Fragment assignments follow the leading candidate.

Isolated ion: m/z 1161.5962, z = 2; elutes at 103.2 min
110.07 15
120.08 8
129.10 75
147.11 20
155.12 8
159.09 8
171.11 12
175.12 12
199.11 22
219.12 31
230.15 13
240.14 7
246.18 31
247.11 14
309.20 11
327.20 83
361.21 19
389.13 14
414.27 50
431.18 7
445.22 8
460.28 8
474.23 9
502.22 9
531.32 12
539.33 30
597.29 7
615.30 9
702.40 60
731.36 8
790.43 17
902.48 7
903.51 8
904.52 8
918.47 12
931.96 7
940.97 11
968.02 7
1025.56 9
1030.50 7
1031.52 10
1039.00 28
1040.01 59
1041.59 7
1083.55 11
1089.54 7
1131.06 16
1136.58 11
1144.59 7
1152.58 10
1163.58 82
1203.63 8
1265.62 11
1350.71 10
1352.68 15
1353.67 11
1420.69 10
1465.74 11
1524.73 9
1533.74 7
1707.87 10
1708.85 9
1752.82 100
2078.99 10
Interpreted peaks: [(147.11, "y1+"), (246.18, "y2+"), (361.21, "y3+"), (460.28, "y4+"), (531.32, "y5+"), (790.43, "y8+"), (903.51, "y9+"), (1203.63, "y11+"), (1350.71, "y12+"), (1465.74, "y13+"), (1707.87, "y15+"), (389.13, "b4+"), (502.22, "b5+"), (615.30, "b6+"), (931.96, "b17++"), (1039.00, "b19++"), (129.10, "y1-H2O+"), (902.48, "y16-NH3++"), (597.29, "b6-H2O+"), (1030.50, "b19-NH3++"), (1152.58, "precursor-H2O++"), (431.18, "internal-SN[+0.9840]DL"), (110.07, "Imm-H"), (120.08, "Imm-F"), (904.52, "y9+ M+1")]
First choice: ASN[+0.9840]DLINKDFYHLSTAAVDVK (0.90)
Molecular formula: C103H160N26O35 | Theoretical neutral mass: 2321.1539 Da | Mass error: +10.3 ppm | Protein match: Mitochondrial outer membrane protein porin (POR1, P83781) | Residues: 12-32 | Protein's organism: Candida albicans | Measured neutral mass: 2321.178 Da | Order taken from the database: A1-D4, N7-K8, Y11-H12, S14-A16

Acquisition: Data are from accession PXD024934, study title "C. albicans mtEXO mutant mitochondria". The specimen is from Candida albicans. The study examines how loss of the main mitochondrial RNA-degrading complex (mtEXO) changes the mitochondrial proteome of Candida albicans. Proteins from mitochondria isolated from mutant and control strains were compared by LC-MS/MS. Recorded for this sample: material: isolated mitochondria; extract: FASP trypsin digest. Enzyme used for proteolysis: trypsin. The peptide ions were fragmented by HCD; the mass spectrometer was LTQ Orbitrap Elite.